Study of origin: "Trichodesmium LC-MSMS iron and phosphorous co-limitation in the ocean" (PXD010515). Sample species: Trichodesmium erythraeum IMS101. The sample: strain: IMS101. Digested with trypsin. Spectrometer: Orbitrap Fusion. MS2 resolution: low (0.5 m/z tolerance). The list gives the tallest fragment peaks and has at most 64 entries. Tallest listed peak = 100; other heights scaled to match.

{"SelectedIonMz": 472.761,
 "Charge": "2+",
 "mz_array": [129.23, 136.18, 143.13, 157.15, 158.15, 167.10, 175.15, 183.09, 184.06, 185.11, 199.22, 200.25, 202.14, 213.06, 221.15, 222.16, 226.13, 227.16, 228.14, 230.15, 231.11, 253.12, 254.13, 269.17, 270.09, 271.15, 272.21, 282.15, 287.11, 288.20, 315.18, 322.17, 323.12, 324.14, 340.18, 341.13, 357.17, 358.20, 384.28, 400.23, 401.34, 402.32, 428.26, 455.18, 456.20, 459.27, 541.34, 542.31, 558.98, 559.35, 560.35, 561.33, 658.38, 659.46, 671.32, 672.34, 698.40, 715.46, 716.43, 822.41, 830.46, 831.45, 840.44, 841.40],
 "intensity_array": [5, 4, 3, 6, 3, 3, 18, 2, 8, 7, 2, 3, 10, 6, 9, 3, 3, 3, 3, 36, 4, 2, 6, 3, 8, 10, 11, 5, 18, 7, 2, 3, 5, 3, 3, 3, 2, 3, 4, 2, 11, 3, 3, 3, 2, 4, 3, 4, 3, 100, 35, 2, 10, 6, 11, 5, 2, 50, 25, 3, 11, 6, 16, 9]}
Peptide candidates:
* NDGVSALIR (99%)
Mods: none
Bond coverage: 7 of 8
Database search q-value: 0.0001
Organism: Trichodesmium erythraeum
Measured neutral mass: 943.507 Da
What each peak is: 157.15: y1-H2O, 175.15: y1, 202.14: a2, 213.06: b2-NH3, 230.15: b2, 269.17: b3-H2O, 270.09: b3-NH3, 271.15: y2-NH3 or y5-H2O²⁺, 287.11: b3, 288.20: y2, 384.28: y3-NH3, 401.34: y3, 402.32: y3 iso1, 455.18: b5-H2O, 541.34: y5-H2O, 542.31: y5-NH3, 559.35: y5, 560.35: y5 iso1, 658.38: y6, 698.40: y7-NH3, 715.46: y7, 716.43: y7 iso1, 830.46: y8, 831.45: y8 iso1